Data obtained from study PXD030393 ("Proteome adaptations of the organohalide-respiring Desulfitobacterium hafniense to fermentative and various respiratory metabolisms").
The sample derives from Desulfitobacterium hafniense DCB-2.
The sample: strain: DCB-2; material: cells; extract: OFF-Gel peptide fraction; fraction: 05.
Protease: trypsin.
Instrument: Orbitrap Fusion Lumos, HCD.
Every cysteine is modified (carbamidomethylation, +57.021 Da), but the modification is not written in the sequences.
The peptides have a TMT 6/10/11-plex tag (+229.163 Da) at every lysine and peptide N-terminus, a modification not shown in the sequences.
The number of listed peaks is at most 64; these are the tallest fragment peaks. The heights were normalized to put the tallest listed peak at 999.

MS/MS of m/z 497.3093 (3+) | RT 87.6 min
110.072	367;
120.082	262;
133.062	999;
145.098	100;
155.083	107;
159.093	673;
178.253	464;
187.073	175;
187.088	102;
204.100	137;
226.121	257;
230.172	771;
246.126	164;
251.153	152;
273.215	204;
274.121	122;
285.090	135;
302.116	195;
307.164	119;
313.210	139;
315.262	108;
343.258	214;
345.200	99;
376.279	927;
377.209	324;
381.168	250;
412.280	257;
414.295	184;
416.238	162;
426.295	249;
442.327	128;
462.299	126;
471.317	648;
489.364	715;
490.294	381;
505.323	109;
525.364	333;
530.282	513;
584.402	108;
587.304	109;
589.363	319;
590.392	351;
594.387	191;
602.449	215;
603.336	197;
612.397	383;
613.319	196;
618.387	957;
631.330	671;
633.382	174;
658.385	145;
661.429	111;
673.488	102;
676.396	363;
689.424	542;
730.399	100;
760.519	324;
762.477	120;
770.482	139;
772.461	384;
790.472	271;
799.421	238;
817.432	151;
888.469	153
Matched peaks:
- cleaved tag, 230.172
- b1, 345.200
- y1, 376.279
- b2, 416.238
- y2, 489.364
- b3, 530.282
- y3, 602.449
- a4, 603.336
- b4-H2O, 613.319
- b4, 631.330
- y4, 673.488
- b5, 730.399
- y5, 760.519
- b6-H2O, 799.421
- b6, 817.432
- b7, 888.469
Sequence: DANTVSALIK
Confidence in the match: 0.99
PTMs: only the fixed ones | Monoisotopic mass: 1488.8917 Da | Error: +9.6 ppm | Species: Desulfitobacterium hafniense | Measured neutral mass: 1488.906 Da